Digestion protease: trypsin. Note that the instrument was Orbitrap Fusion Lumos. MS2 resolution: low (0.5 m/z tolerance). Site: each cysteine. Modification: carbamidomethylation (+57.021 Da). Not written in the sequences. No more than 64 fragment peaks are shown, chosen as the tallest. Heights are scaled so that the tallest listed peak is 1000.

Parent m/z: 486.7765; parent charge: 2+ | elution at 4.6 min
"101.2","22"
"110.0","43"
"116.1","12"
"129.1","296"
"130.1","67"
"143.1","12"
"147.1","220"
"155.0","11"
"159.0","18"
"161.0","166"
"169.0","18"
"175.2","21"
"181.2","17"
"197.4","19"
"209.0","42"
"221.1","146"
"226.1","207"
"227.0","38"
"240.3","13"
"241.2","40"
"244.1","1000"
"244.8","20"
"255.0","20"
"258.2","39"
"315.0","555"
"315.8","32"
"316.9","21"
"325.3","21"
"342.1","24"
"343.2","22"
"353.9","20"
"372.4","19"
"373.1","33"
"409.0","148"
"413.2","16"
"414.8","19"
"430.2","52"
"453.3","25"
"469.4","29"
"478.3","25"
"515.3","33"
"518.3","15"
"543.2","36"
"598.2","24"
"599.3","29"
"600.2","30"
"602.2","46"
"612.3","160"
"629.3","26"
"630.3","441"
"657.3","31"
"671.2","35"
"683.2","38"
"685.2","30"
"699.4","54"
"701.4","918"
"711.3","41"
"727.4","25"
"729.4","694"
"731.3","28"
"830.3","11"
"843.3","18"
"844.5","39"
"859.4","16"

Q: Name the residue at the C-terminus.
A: Lysine, symbol K.

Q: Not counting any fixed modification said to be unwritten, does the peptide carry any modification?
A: No, there is none to report.

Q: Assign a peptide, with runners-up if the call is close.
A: TRDGLSVPK
Chance of being right: 99%
Close rivals: none in contention

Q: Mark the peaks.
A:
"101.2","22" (?)
"110.0","43" (?)
"116.1","12" (?)
"129.1","296" (y1-H2O)
"130.1","67" (?)
"143.1","12" (?)
"147.1","220" (y1)
"155.0","11" (?)
"159.0","18" (?)
"161.0","166" (?)
"169.0","18" (?)
"175.2","21" (?)
"181.2","17" (?)
"197.4","19" (?)
"209.0","42" (?)
"221.1","146" (?)
"226.1","207" (y2-H2O)
"227.0","38" (?)
"240.3","13" (?)
"241.2","40" (b2-NH3)
"244.1","1000" (y2)
"244.8","20" (?)
"255.0","20" (?)
"258.2","39" (b2)
"315.0","555" (?)
"315.8","32" (?)
"316.9","21" (?)
"325.3","21" (?)
"342.1","24" (?)
"343.2","22" (y3)
"353.9","20" (?)
"372.4","19" (?)
"373.1","33" (b3)
"409.0","148" (?)
"413.2","16" (?)
"414.8","19" (?)
"430.2","52" (?)
"453.3","25" (?)
"469.4","29" (?)
"478.3","25" (?)
"515.3","33" (a5)
"518.3","15" (?)
"543.2","36" (?)
"598.2","24" (?)
"599.3","29" (?)
"600.2","30" (?)
"602.2","46" (?)
"612.3","160" (b6-H2O)
"629.3","26" (?)
"630.3","441" (b6)
"657.3","31" (?)
"671.2","35" (?)
"683.2","38" (?)
"685.2","30" (?)
"699.4","54" (?)
"701.4","918" (a7)
"711.3","41" (b7-H2O)
"727.4","25" (?)
"729.4","694" (b7)
"731.3","28" (?)
"830.3","11" (?)
"843.3","18" (?)
"844.5","39" (?)
"859.4","16" (?)

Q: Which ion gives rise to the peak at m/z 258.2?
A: Assignment for m/z 258.2: b2, i.e. the first 2 residues (TR), charge 1+.

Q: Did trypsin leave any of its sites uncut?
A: 1, on the C-terminal side of R2.

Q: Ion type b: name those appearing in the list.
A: b2, b3, b6 and b7.